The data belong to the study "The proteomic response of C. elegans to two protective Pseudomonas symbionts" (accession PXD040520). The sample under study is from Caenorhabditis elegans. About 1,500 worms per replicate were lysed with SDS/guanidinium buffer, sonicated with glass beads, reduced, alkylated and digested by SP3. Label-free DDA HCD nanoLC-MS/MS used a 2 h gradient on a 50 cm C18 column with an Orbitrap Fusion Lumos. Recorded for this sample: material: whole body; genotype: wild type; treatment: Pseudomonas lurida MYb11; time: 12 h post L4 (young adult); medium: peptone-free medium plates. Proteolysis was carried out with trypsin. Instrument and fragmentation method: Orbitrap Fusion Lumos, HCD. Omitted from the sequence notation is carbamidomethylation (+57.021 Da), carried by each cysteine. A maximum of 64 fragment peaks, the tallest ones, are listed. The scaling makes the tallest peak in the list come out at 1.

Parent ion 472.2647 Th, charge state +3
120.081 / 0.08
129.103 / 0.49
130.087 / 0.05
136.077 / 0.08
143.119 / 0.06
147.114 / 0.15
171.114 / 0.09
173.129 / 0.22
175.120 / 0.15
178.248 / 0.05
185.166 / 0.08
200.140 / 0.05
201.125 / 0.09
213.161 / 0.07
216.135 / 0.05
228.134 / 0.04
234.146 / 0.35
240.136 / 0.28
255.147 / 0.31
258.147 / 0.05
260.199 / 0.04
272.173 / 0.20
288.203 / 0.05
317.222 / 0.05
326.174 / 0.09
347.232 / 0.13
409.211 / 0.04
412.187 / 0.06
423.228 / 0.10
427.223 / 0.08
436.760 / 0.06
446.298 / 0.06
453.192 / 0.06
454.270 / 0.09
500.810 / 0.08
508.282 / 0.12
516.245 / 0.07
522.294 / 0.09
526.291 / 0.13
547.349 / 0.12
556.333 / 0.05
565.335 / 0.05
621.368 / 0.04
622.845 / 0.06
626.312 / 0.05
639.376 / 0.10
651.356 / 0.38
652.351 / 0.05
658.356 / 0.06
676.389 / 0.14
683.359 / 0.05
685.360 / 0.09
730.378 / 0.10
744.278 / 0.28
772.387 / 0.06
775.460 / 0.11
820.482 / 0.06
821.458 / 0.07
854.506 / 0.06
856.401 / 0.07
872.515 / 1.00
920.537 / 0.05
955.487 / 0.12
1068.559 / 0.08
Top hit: LGDEKPVETVISK
Confidence in the match: 99%
Could also be: none found
PTMs: none
Precursor error: +0.5 ppm
From protein: ER membrane protein complex subunit 1 (emc-1, H2L0C0)
Neutral mass: 1413.772 Da
Fragment matches:
120.081 / 0.08 n/a
129.103 / 0.49 y1-H2O
130.087 / 0.05 y1-NH3
136.077 / 0.08 n/a
143.119 / 0.06 a2
147.114 / 0.15 y1
171.114 / 0.09 b2
173.129 / 0.22 TV-CO internal
175.120 / 0.15 n/a
178.248 / 0.05 n/a
185.166 / 0.08 VI-CO internal
200.140 / 0.05 n/a
201.125 / 0.09 TV internal
213.161 / 0.07 VI internal
216.135 / 0.05 y2-H2O
228.134 / 0.04 n/a
234.146 / 0.35 y2
240.136 / 0.28 n/a
255.147 / 0.31 n/a
258.147 / 0.05 a3
260.199 / 0.04 n/a
272.173 / 0.20 n/a
288.203 / 0.05 n/a
317.222 / 0.05 n/a
326.174 / 0.09 PVE internal
347.232 / 0.13 y3
409.211 / 0.04 n/a
412.187 / 0.06 n/a
423.228 / 0.10 n/a
427.223 / 0.08 PVET internal
436.760 / 0.06 y8^2+
446.298 / 0.06 y4
453.192 / 0.06 n/a
454.270 / 0.09 EKPV internal
500.810 / 0.08 y9^2+
508.282 / 0.12 n/a
516.245 / 0.07 n/a
522.294 / 0.09 n/a
526.291 / 0.13 PVETV internal
547.349 / 0.12 y5
556.333 / 0.05 n/a
565.335 / 0.05 y10^2+
621.368 / 0.04 n/a
622.845 / 0.06 y11^2+
626.312 / 0.05 n/a
639.376 / 0.10 PVETVI internal
651.356 / 0.38 y12^2+
652.351 / 0.05 n/a
658.356 / 0.06 n/a
676.389 / 0.14 y6
683.359 / 0.05 n/a
685.360 / 0.09 n/a
730.378 / 0.10 n/a
744.278 / 0.28 n/a
772.387 / 0.06 n/a
775.460 / 0.11 y7
820.482 / 0.06 n/a
821.458 / 0.07 n/a
854.506 / 0.06 y8-H2O
856.401 / 0.07 n/a
872.515 / 1.00 y8
920.537 / 0.05 n/a
955.487 / 0.12 n/a
1068.559 / 0.08 b10